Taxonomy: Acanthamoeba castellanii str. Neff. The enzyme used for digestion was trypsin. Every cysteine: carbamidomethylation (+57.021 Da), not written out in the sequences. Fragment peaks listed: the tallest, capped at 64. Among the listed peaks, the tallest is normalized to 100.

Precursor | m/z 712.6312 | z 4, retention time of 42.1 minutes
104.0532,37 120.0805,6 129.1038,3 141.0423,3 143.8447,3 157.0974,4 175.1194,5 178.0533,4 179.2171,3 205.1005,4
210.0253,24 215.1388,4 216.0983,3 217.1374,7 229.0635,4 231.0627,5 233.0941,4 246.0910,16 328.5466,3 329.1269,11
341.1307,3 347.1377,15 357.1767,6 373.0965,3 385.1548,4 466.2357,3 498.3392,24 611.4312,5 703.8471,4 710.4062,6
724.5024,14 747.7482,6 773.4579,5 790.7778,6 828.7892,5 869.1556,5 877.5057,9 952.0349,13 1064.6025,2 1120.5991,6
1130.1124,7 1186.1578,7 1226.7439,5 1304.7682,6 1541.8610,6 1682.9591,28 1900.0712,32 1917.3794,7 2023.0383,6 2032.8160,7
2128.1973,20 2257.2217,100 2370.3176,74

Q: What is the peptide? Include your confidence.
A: MNTMIENLFAHIQHEEGKLLPLLR
Confidence: 0.99

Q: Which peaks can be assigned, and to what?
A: 175.12 y1 +R; 498.34 y4 +PLL; 611.43 y5 +L; 724.50 y6 +L; 1304.77 y11; 773.46 y13²⁺ +IQ; 1682.96 y14 +H; 877.51 y15²⁺ +A; 2128.20 y18 +NLF; 1064.60 y18²⁺; 2257.22 y19 +E; 2370.32 y20 +I; 790.78 y20³⁺; 246.09 b2 +MN; 347.14 b3 +T; 1120.60 y19-NH3²⁺; 229.06 b2-NH3; 329.13 b3-H2O; 205.10 TM-CO internal; 216.10 NT internal; 233.09 TM internal; 357.18 IEN internal; 104.05 imm(M); 120.08 imm(F)

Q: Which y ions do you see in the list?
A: y1, y4, y5, y6, y11, y13, y14, y15, y18, y19 and y20.

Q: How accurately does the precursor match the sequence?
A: theoretical_mz=712.6307; error=+0.8 ppm.

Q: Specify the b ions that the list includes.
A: b2 and b3.